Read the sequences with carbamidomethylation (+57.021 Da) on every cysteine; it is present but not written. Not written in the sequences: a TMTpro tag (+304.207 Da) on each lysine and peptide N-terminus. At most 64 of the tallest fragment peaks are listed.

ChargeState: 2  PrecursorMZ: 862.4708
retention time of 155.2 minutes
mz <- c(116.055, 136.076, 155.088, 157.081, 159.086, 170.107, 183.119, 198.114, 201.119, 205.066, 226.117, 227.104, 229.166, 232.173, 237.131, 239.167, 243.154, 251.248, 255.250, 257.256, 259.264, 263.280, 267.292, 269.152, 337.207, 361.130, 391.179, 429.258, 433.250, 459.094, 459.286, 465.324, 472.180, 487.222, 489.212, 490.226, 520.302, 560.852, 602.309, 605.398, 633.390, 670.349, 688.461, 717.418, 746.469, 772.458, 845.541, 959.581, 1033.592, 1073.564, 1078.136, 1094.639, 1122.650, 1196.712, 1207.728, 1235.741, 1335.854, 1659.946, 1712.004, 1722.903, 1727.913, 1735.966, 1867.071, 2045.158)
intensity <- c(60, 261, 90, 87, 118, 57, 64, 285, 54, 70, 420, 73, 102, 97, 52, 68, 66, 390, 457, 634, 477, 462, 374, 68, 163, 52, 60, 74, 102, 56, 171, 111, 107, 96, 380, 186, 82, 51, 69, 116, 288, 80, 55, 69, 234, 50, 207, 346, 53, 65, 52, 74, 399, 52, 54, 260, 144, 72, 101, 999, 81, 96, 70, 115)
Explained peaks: 136.076 = imm. Y; 472.180 = y4-NH3; 489.212 = y4; 520.302 = b2; 605.398 = a3; 633.390 = b3; 746.469 = b4; 845.541 = b5; 959.581 = b6; 1122.650 = b7; 1207.728 = a8; 1235.741 = b8
Proposed peptides:
1. TNLIVNYLPQNM, probability 99%
Mods: only the fixed ones; Mass error: -1.7 ppm; Intensity explained: 25%; Bond coverage: 7 of 11; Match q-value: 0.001; Measured neutral mass: 1722.927 Da; Peptide ends: one end was not made by the enzyme; Order not fixed by the main ion series: T1-N2, P9-M12

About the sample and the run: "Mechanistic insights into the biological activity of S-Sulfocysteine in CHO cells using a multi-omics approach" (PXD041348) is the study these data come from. The material is from Cricetulus griseus. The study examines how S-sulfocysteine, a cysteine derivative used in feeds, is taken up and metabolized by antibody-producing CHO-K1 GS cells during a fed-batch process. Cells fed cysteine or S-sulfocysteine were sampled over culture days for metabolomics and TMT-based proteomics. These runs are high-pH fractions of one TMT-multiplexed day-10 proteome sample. Enzyme: trypsin. The spectra were recorded on timsTOF Pro.